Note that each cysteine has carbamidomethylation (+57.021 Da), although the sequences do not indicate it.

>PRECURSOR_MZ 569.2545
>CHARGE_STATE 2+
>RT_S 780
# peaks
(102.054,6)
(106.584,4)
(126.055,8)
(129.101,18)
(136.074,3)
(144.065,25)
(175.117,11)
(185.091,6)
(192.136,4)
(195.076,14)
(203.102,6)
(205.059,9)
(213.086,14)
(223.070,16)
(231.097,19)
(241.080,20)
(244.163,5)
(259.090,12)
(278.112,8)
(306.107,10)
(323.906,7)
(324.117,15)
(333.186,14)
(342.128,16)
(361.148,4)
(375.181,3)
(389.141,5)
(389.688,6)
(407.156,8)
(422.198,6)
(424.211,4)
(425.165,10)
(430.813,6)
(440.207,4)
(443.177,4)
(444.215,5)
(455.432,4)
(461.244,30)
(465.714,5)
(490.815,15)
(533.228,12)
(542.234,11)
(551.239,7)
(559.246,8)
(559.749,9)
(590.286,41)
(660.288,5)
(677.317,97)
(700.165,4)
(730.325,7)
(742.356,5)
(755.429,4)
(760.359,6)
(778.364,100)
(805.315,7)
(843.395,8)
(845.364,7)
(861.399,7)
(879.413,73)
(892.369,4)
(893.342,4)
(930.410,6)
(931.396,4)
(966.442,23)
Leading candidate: [+42.0106]-ESTTSEQSAR - 0.99
Modified residues: acetylation on the N-terminus | Calculated mass: 1136.4946 Da | Error: -0.1 ppm | Intensity explained: 64% | Cleavages seen: 8 of 9 | Protein: ATP synthase F(1) complex subunit gamma, mitochondrial (ATP5F1C, P36542) | Residues: 244-253 | Precursor neutral mass: 1136.494 Da | Order not shown by the fragments: S8-A9
Fragment assignments: 778.36 (y7), 677.32 (y6), 879.41 (y8), 590.29 (y5), 461.24 (y4), 144.07 (a1), 966.44 (y9), 241.08 (b2-H2O), 231.10 (a2), 342.13 (b3-H2O), 333.19 (y3), 259.09 (b2), 175.12 (y1), 805.32 (b7), 861.40 (y8-H2O), 185.09 (int(TT-H2O)), 102.05 (imm E), 760.36 (y7-H2O), 389.69 (y7 2+), 203.10 (int(TT)), 660.29 (y6-NH3), 444.22 (y4-NH3), 443.18 (b4-H2O), 440.21 (y8 2+)

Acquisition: The sample comes from Homo sapiens. For digestion, trypsin was used. The fragmentation method was HCD.